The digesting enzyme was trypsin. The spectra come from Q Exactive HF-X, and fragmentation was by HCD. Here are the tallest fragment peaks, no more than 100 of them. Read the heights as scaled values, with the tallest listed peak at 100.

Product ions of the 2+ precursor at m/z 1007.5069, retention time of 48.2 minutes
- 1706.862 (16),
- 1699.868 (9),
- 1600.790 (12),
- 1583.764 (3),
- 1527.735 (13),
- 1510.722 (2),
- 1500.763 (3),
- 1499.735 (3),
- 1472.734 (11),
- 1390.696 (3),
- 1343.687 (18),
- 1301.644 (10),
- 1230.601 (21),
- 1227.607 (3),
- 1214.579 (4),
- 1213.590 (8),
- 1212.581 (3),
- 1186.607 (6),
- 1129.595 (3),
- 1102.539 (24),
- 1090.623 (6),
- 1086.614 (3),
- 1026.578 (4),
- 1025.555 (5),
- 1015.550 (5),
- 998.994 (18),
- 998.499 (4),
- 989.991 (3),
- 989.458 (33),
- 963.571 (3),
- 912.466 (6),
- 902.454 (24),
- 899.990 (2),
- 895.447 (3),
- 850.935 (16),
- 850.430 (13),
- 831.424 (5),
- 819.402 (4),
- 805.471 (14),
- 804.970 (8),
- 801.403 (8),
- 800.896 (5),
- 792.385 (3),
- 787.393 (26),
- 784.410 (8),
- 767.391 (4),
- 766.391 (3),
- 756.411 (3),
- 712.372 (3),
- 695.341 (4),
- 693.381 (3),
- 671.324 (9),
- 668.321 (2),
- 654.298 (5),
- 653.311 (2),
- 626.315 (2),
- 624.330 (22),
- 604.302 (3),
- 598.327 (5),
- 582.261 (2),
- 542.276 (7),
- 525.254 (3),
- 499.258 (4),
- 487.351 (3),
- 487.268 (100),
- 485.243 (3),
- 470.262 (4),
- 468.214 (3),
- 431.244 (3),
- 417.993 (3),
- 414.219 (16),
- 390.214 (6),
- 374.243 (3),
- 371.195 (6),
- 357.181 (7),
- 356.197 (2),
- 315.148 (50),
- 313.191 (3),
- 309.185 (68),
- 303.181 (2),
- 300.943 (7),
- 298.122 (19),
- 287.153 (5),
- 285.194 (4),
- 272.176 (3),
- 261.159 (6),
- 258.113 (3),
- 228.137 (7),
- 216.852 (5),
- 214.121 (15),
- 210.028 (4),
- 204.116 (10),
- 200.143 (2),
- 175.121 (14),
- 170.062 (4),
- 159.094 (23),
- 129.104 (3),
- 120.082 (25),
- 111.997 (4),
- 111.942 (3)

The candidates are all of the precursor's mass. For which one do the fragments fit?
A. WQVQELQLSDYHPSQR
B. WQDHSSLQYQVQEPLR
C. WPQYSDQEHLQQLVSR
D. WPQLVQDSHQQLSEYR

Answer: A
Count of matched b and y ions: 24 for A, 4 for B, 1 for C and 1 for D.

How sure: 99%
Annotated peaks: 175.121: y1; 303.181: y2; 390.214: y3; 487.268: y4; 624.330: y5; 787.393: y6; 989.458: y8; 1102.539: y9; 1230.601: y10; 1343.687: y11; 1472.734: y12; 1600.790: y13; 800.896: y13^2; 1699.868: y14; 850.430: y14^2; 315.148: b2; 414.219: b3; 542.276: b4; 671.324: b5; 784.410: b6; 912.466: b7; 1025.555: b8; 1227.607: b10; 1390.696: b11; 1527.735: b12; 1212.581: y10-H2O; 1583.764: y13-NH3; 792.385: y13-NH3^2; 298.122: b2-NH3; 525.254: b4-NH3; 653.311: b5-H2O; 654.298: b5-NH3; 766.391: b6-H2O; 767.391: b6-NH3; 895.447: b7-NH3; 1510.722: b12-NH3; 287.153: a2; 756.411: a6; 1499.735: a12; 998.499: prec-H2O^2; 998.994: prec-NH3^2; 200.143: internal QV-CO; 228.137: internal QV; 258.113: internal QE; 356.197: internal QVQ; 357.181: internal VQE; 371.195: internal QEL; 485.243: internal QVQE; 499.258: internal QELQ; 159.094: immonium W; 801.403: y13^2 isotope; 850.935: y14^2 isotope